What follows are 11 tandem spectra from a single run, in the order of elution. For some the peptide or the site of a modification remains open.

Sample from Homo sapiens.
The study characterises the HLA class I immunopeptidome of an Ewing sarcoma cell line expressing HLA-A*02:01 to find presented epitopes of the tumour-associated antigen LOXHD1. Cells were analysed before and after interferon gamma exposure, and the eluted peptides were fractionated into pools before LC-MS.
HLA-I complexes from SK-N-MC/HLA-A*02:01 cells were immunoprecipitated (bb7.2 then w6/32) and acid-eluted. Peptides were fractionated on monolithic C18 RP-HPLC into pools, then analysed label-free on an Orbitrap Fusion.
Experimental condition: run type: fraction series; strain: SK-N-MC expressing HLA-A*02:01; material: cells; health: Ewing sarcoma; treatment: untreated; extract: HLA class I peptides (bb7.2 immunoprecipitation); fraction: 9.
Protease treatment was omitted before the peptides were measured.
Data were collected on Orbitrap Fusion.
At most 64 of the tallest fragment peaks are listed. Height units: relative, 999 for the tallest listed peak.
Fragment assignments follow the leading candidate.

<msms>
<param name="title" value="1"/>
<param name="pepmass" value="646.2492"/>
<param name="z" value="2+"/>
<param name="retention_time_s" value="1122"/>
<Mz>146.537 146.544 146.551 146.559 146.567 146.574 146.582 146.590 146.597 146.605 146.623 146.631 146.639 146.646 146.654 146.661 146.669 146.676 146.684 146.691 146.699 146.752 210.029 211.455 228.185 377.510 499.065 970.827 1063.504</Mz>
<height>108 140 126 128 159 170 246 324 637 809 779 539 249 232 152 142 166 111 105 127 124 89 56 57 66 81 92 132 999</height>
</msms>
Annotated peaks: none made
Candidate: no peptide assigned

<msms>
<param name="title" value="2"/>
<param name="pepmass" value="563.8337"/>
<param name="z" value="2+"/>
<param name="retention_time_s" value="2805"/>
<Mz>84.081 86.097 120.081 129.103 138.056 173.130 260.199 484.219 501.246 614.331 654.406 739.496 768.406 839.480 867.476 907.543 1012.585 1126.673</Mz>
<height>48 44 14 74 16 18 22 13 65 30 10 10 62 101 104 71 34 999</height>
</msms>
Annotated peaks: 84.081 (immonium K-NH3) | 86.097 (immonium L/I) | 260.199 (y2) | 484.219 (b4-NH3) | 501.246 (b4) | 614.331 (b5) | 768.406 (b7) | 839.480 (a8) | 867.476 (b8) | 1126.673 (p)
Candidate: RTQDLPGVKL
Certainty: good
Also possible: n/a
Modifications: none | Formula: C49H87N15O15 | Calculated monoisotopic mass: 1125.6506 Da | Order not fixed by the main ion series: R1-D4, P6-G7, K9-L10

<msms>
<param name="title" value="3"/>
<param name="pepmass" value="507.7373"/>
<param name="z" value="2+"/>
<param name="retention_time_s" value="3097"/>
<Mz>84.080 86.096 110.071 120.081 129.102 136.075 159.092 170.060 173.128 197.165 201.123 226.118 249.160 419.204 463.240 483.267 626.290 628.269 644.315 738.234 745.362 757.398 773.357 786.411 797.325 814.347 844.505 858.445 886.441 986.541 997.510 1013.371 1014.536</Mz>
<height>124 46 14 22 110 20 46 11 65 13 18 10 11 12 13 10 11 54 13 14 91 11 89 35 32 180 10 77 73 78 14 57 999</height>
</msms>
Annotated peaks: none made
Candidate: not identified

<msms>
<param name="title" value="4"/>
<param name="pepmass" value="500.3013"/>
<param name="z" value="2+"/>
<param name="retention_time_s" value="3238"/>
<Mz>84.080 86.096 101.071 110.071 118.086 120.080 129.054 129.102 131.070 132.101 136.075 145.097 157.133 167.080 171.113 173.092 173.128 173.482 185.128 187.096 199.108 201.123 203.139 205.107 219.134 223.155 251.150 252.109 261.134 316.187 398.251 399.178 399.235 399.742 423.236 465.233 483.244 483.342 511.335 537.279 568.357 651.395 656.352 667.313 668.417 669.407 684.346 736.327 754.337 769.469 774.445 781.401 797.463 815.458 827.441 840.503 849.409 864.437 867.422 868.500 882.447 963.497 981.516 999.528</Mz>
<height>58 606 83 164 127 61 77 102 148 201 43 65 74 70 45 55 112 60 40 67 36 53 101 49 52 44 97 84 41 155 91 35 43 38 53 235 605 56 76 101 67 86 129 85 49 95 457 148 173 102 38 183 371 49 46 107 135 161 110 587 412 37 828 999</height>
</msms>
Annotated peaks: 86.096 (immonium L/I) | 101.071 (immonium Q) | 132.101 (y1) | 185.128 (y2-H2O) | 203.139 (y2) | 398.251 (b3) | 399.235 (b7^2+) | 483.342 (a4) | 511.335 (b4) | 568.357 (b5) | 651.395 (b6-H2O) | 669.407 (b6) | 769.469 (a7) | 797.463 (b7) | 840.503 (a8) | 868.500 (b8)
Candidate: RIQIGTQAI
Certainty: good
Also possible: n/a
Modifications: none | Formula: C43H78N14O13 | Calculated monoisotopic mass: 998.5873 Da | Order not fixed by the main ion series: R1-Q3

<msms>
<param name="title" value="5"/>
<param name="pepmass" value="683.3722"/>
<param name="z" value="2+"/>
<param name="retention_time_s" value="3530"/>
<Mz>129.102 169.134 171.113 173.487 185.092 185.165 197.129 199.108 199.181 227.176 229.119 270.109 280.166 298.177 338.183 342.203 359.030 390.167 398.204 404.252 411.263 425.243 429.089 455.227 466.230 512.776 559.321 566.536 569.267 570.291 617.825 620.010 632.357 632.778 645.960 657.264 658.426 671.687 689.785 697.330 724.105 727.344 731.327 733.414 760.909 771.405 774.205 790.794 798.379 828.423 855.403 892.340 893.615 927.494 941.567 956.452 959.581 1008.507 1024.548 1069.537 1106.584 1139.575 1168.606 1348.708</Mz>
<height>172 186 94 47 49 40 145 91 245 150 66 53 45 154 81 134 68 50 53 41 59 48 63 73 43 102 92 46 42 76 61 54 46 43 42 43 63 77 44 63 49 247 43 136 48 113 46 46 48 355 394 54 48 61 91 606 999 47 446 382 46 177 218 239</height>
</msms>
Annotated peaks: 199.181 (a2) | 227.176 (b2) | 270.109 (int GPD) | 342.203 (b3) | 398.204 (int PDGK) | 425.243 (int LDPV) | 466.230 (int PVGPD) | 512.776 (y10^2+) | 559.321 (y5) | 570.291 (y11^2+) | 617.825 (b12^2+) | 771.405 (y7) | 828.423 (y8) | 927.494 (y9) | 1024.548 (y10) | 1106.584 (b11) | 1139.575 (y11)
Candidate: ILDPVGPDGKNQL
Certainty: firm
Also possible: n/a
Modifications: none | Formula: C60H100N16O20 | Calculated monoisotopic mass: 1364.7300 Da | Order not fixed by the main ion series: P7-D8, G9-N11

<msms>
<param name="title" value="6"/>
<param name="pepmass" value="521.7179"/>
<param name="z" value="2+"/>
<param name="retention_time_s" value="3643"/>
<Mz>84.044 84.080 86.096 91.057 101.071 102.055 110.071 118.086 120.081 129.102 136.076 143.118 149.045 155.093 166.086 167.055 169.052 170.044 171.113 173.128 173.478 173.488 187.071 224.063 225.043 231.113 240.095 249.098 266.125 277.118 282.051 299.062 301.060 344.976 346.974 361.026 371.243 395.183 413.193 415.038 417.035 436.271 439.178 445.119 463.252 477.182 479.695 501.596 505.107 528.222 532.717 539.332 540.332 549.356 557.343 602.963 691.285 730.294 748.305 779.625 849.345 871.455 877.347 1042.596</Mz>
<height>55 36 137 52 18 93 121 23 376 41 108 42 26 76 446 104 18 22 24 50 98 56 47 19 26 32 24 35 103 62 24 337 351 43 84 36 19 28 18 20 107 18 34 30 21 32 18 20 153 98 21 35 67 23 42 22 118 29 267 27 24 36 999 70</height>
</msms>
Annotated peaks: 84.044 (immonium E-H2O) | 101.071 (immonium Q) | 102.055 (immonium E) | 110.071 (immonium H) | 120.081 (immonium F) | 136.076 (immonium Y) | 166.086 (y1) | 187.071 (int GE) | 249.098 (b2-NH3) | 266.125 (b2) | 277.118 (y2-H2O) | 395.183 (b3-H2O) | 413.193 (b3) | 439.178 (b7^2+) | 528.222 (b4) | 691.285 (b5) | 730.294 (b6-H2O) | 748.305 (b6) | 877.347 (b7)
Candidate: HQFDYGEF
Certainty: good
Also possible: n/a
Modifications: none | Formula: C49H59N11O15 | Calculated monoisotopic mass: 1041.4192 Da | Order not fixed by the main ion series: H1-Q2

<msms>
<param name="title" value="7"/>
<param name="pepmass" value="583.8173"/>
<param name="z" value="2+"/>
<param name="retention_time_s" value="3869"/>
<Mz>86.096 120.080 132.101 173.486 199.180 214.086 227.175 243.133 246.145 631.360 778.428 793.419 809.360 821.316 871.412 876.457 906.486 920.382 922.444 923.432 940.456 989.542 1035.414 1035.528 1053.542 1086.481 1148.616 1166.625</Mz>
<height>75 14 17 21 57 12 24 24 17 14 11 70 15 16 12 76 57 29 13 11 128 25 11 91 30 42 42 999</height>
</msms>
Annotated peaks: none made
Candidate: not identified

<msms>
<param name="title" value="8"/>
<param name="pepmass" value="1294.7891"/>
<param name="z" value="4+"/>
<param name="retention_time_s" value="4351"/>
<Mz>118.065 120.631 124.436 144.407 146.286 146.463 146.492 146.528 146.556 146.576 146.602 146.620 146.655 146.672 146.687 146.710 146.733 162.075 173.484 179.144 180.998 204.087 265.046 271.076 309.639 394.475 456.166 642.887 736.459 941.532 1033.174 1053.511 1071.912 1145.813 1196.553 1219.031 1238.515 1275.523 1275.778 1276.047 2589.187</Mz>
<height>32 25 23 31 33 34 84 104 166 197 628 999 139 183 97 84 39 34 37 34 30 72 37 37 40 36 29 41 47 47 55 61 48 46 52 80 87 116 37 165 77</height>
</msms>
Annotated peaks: none made
Candidate: unassigned

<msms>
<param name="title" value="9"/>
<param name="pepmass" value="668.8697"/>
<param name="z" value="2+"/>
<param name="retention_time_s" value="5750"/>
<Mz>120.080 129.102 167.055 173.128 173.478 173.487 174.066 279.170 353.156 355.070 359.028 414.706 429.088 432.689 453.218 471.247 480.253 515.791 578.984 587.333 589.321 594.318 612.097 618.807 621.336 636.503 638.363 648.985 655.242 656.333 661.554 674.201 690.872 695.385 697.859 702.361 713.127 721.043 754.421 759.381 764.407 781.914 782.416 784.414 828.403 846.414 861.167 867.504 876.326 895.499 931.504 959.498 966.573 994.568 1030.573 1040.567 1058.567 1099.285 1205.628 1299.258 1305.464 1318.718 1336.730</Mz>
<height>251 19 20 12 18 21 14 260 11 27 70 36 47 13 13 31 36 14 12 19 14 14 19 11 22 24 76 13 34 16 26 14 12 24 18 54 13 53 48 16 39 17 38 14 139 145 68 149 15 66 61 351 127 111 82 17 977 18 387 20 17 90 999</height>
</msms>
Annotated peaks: 120.080 (immonium F) | 279.170 (y2) | 414.706 (b8-H2O^2+) | 471.247 (b9-H2O^2+) | 480.253 (b9^2+) | 587.333 (b5) | 594.318 (b11-H2O^2+) | 638.363 (b6-CH4SO) | 695.385 (b7-CH4SO) | 702.361 (b6) | 759.381 (b7) | 782.416 (b8-CH4SO) | 828.403 (b8-H2O) | 846.414 (b8) | 895.499 (b9-CH4SO) | 931.504 (a9) | 959.498 (b9) | 994.568 (b10-CH4SO) | 1030.573 (a10) | 1058.567 (b10) | 1205.628 (b11) | 1336.730 (p)
Candidate: RM[+15.9949]LGLDGSLVFL
Certainty: firm
Also possible: n/a
Modifications: oxidation on M2 | Formula: C60H101N15O17S | Calculated monoisotopic mass: 1335.7221 Da | Order not fixed by the main ion series: R1-L5

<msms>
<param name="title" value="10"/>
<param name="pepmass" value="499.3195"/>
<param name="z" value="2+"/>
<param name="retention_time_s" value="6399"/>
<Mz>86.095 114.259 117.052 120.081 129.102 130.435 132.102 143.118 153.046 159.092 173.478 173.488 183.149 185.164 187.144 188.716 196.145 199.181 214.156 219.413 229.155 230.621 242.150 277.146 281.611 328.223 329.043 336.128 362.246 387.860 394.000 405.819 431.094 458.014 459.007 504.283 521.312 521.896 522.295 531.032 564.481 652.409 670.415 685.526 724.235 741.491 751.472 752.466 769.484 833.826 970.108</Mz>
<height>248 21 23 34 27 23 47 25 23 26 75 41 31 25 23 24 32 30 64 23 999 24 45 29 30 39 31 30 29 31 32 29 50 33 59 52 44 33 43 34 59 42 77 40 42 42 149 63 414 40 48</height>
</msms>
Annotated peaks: 86.095 (immonium L/I) | 132.102 (y1) | 214.156 (a2) | 229.155 (y2) | 242.150 (b2) | 328.223 (y3) | 652.409 (b6-H2O) | 670.415 (b6) | 741.491 (a7) | 751.472 (b7-H2O) | 769.484 (b7)
Candidate: QLLTTLVPL
Certainty: fair
Also possible: n/a

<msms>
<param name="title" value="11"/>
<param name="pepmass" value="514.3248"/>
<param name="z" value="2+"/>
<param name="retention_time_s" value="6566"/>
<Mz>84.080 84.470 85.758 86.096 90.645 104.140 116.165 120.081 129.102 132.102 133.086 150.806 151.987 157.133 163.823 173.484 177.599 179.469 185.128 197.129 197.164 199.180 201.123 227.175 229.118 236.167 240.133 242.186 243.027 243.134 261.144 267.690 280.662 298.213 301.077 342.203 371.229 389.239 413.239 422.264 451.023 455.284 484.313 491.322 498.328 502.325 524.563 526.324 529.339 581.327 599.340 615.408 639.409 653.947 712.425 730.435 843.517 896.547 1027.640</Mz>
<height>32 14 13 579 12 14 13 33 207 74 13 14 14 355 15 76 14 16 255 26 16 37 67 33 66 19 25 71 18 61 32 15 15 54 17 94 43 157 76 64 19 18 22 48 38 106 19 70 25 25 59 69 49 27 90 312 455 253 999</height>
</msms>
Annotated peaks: 86.096 (immonium L/I) | 132.102 (y1) | 157.133 (a2) | 185.128 (b2) | 199.180 (int LI-CO) | 201.123 (y2-H2O) | 227.175 (int LI) | 229.118 (int ID) | 298.213 (b3) | 342.203 (int LID) | 371.229 (y4-H2O) | 389.239 (y4) | 413.239 (int ALID) | 455.284 (int LIDL) | 484.313 (y5-H2O) | 498.328 (a5) | 502.325 (y5) | 526.324 (b5) | 599.340 (y6-H2O) | 639.409 (b6) | 712.425 (y7-H2O) | 730.435 (y7) | 843.517 (y8) | 896.547 (b9) | 1027.640 (p)
Candidate: LALIDLGLSL
Certainty: fair
Also possible: n/a